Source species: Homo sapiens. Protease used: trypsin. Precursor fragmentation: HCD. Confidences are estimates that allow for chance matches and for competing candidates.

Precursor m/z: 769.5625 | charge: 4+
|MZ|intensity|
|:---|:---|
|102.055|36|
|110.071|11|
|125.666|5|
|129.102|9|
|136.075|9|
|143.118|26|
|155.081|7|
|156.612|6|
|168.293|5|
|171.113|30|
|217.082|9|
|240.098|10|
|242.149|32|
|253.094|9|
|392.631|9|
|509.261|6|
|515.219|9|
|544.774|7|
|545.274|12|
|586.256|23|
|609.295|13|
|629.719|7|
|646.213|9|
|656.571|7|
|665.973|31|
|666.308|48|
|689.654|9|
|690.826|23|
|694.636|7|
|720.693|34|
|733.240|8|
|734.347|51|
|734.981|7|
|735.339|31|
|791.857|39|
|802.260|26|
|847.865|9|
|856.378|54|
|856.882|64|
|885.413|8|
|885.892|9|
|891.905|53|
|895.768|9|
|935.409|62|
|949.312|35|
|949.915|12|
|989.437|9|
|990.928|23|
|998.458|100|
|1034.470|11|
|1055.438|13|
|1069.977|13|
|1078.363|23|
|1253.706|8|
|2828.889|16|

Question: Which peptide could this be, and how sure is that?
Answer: HDYDDSSEEQSAEDSYEASPGSETQRR - 99%

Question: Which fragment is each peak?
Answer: 102.055 imm(E); 110.071 imm(H); 136.075 imm(Y); 155.081 internal PG; 217.082 internal SE; 253.094 b2; 509.261 y9++; 544.774 y10++; 609.295 y11++; 646.213 b5; 690.826 y12++; 733.240 b6; 734.347 y13++; 791.857 y14++; 802.260 b7-H2O; 847.865 y15-NH3++; 856.378 y15++; 856.882 y15++ isotope; 891.905 y16++; 935.409 y17++; 949.312 b8; 990.928 y18-NH3++; 1055.438 y19-NH3++; 1078.363 b9

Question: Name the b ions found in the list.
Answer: b2, b5, b6, b8 and b9.

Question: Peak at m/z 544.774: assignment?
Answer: It is y10++ at m/z 544.774: the last 10 residues (ASPGSETQRR), charge 2+.